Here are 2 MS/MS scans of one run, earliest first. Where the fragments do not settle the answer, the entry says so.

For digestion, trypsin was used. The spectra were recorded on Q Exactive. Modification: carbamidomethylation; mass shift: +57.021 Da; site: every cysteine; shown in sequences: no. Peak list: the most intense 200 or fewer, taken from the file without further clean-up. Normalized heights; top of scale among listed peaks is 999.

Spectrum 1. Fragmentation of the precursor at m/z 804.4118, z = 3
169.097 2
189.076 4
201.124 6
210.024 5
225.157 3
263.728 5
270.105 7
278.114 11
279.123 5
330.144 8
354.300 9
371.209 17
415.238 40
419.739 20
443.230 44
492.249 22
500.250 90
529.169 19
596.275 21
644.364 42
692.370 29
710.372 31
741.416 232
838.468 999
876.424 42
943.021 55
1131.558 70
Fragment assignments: no assignments
Best hit: unidentified
Neutral mass: 2410.214 Da

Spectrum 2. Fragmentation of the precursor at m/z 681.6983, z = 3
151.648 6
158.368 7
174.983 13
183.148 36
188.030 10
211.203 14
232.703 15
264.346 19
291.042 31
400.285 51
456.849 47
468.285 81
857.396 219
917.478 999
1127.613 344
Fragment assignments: 917.48 is y8, 1127.61 is y10 +PI, 468.29 is internal KEPI
Best hit: SDFVKEPIPIDGLEGLWK
Probability: 0.60
Neutral mass: 2042.073 Da